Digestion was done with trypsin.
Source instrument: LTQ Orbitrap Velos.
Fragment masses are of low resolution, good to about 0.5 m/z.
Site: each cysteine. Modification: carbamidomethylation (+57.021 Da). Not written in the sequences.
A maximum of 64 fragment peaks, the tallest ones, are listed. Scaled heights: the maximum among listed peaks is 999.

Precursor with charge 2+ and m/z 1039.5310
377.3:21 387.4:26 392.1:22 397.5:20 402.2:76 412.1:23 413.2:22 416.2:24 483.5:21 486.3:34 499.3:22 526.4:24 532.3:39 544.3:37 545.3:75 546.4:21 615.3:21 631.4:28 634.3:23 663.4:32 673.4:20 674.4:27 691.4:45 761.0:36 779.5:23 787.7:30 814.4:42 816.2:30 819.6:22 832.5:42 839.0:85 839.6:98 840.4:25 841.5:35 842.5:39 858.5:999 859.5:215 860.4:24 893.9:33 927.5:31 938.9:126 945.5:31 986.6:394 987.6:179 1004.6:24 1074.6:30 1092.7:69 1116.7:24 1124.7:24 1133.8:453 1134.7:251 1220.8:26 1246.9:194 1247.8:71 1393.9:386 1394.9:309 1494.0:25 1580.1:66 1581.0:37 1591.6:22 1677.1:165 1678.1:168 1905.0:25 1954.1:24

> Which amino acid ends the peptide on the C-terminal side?
Residue: arginine (R).

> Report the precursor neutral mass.
A neutral mass of 2077.047 Da follows from (m/z − 1.00728) × 2.

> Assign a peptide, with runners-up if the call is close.
SDAQPSVFLFKPSEEQLR
Assignment confidence: 99%

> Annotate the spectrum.
mz,ion
402.2,b4
416.2,y3
499.3,b5
545.3,y4
546.4,y4+i
674.4,y5
814.4,b8-18
832.5,b8
839.0,y14(2+)
841.5,y7-17
858.5,y7
859.5,y7+i
927.5,b9-18
938.9,y16(2+)
945.5,b9
986.6,y8
987.6,y8+i
1074.6,b10-18
1092.7,b10
1116.7,y9-17
1133.8,y9
1134.7,y9+i
1220.8,b11
1246.9,y10
1247.8,y10+i
1393.9,y11
1394.9,y11+i
1580.1,y13
1581.0,y13+i
1677.1,y14
1678.1,y14+i

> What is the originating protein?
Ig-like domain-containing protein (JEQ12_013893, A0A836A6X3), residues 8 to 25.